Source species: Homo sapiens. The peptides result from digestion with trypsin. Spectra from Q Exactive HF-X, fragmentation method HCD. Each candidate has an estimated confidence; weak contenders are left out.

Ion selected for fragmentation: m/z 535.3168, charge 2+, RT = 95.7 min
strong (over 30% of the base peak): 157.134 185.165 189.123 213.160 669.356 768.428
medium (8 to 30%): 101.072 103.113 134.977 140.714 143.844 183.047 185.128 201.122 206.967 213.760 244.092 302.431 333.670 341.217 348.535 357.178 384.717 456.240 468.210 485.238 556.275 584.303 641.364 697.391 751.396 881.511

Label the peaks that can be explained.
189.123,y2
768.428,b7
669.356,b6
213.160,internal-LV
185.165,internal-LV-CO
157.134,a2
556.275,b5
244.092,internal-QD
357.178,internal-LQD
185.128,b2
751.396,b7-NH3
485.238,internal-LQDQ
881.511,b8
641.364,a6
341.217,internal-QLV
101.072,Q immonium

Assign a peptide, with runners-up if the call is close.
ALQDQLVLVA 99%

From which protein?
Angiotensinogen (AGT, P01019), residues 74 to 83.